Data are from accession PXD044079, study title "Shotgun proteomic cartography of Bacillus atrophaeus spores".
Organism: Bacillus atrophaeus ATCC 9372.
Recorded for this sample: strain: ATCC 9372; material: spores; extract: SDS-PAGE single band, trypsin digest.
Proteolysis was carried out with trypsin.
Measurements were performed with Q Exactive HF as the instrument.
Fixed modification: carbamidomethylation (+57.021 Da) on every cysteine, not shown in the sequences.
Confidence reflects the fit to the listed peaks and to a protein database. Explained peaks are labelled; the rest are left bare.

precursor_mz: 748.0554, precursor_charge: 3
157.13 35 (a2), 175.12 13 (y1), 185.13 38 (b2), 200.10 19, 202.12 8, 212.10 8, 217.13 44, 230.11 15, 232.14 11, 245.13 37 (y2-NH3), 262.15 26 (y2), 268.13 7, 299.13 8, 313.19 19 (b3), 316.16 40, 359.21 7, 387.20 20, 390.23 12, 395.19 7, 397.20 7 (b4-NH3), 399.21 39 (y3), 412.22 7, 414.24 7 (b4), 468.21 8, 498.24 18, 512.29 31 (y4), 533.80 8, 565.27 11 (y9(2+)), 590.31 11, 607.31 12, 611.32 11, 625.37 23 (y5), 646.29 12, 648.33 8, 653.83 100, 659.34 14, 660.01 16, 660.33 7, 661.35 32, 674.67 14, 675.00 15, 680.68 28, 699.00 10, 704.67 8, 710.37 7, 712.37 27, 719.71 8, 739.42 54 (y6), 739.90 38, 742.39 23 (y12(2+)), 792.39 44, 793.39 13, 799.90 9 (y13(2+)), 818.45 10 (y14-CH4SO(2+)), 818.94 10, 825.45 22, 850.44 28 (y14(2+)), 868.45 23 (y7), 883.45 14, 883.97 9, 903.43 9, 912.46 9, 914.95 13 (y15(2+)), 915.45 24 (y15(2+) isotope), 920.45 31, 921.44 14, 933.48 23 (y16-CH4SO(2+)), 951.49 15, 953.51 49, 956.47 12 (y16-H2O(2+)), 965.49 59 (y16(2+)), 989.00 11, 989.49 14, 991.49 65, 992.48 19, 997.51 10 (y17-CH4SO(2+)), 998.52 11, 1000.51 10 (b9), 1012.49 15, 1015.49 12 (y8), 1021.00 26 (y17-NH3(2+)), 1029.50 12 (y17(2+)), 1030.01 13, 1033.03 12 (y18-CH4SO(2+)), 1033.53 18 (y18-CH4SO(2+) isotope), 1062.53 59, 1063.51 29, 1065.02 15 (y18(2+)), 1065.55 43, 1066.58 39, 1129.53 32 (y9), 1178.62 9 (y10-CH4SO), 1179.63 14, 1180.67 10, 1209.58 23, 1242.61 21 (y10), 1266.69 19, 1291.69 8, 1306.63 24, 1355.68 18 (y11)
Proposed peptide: IAQTETDKLLNM(ox)ENLLHSR, 0.99
Elemental formula: C94H160N28O33S; Calculated mass: 2241.1423 Da; Mass error: +0.9 ppm; Matched intensity: 37%; Bond coverage: 18 of 18; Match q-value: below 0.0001; Neutral mass: 2241.144 Da